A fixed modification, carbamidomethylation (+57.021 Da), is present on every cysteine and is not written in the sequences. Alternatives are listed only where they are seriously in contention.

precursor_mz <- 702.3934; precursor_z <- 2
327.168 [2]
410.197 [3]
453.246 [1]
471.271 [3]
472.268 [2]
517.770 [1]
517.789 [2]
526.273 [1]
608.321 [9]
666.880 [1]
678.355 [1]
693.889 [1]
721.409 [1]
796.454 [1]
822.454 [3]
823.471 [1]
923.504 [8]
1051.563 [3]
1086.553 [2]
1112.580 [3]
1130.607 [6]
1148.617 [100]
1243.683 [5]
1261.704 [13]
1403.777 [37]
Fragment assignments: 327.168 -> PQT internal; 453.246 -> y9-18^2; 471.271 -> y5; 517.770 -> y10-17^2; 608.321 -> y6; 666.880 -> y13^2; 678.355 -> PQTTIH internal; 693.889 -> prec-17^2; 721.409 -> y7; 796.454 -> b8; 822.454 -> y8; 923.504 -> y9; 1051.563 -> y10; 1130.607 -> y11-18; 1148.617 -> y11; 1243.683 -> y12-18; 1261.704 -> y12; 1403.777 -> prec
Candidates:
1) AALPQTTIHGAPAR (prob. 99%)
Modified residues: none
Chemical formula: C61H102N20O18
Calculated monoisotopic mass: 1402.7681 Da
Mass error: +3.0 ppm
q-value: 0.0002
Taxon: Mus musculus
Precursor neutral mass: 1402.772 Da
Residues the ladder does not order: G10-R14

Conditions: The sample under study is from Mus musculus. Protease for the digest: trypsin. The instrument used was timsTOF Pro.